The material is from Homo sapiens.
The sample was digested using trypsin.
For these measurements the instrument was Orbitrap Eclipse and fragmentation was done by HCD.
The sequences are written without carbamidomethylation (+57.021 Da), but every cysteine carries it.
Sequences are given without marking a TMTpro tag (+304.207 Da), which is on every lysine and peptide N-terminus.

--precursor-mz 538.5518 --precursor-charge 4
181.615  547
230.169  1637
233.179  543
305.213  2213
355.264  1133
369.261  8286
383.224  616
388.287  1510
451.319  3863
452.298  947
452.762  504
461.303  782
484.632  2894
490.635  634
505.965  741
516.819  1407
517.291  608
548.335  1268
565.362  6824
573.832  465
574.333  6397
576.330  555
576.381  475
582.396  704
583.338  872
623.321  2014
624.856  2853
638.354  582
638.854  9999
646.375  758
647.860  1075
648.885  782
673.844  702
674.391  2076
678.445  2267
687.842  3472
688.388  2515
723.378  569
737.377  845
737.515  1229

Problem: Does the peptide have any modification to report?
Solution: Yes. To be listed: phosphorylation on S3.

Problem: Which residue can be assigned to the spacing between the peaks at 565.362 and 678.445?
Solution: Gap: 113.083 | Match: leucine or isoleucine (L/I) | Residue mass: 113.084

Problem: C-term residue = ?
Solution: Lysine (K).

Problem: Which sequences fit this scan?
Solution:
1. KPS(ph)EDEVLNK, 99%

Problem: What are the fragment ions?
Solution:
whole tag 305.213
b1++ 369.261
y1+ 451.319
b3-H3PO4++ 452.298
b4-H3PO4++ 516.819
y2-NH3+ 548.335
y2+ 565.362
b5-H3PO4++ 574.333
b5++ 623.321
b6-H3PO4++ 638.854
y3+ 678.445
b6++ 687.842
b7-H3PO4++ 688.388
b7++ 737.377
b1+ 737.515

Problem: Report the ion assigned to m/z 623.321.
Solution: You are looking at b5++ at m/z 623.321, which corresponds to the first 5 residues (KPSED), charge 2+.